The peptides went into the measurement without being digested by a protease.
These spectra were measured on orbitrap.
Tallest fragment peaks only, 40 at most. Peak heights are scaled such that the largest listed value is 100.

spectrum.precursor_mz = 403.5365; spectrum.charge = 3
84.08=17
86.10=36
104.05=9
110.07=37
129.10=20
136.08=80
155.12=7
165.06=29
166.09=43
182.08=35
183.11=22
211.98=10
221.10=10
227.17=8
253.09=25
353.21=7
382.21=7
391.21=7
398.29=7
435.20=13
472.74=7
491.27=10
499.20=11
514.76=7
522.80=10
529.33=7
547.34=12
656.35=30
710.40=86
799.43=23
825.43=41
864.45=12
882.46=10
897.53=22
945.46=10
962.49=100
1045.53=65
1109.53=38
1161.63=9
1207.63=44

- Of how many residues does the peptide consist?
  The peptide has 9 residues.

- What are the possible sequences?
  VM(+15.99)HDLRKMY 99%

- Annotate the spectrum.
  Imm-K-NH3 84.08
Imm-L/I 86.10
Imm-M 104.05
Imm-H 110.07
Imm-Y 136.08
y1+ 182.08
b2-CH4SO+ 183.11
internal HD 253.09
internal LRK 398.29
b4-CH4SO+ 435.20
y7-H2O++ 472.74
b4+ 499.20
internal LRKM 529.33
y5+ 710.40
y6+ 825.43
y7-NH3+ 945.46
y7+ 962.49
y8-CH4SO+ 1045.53
y8+ 1109.53

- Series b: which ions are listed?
  b4.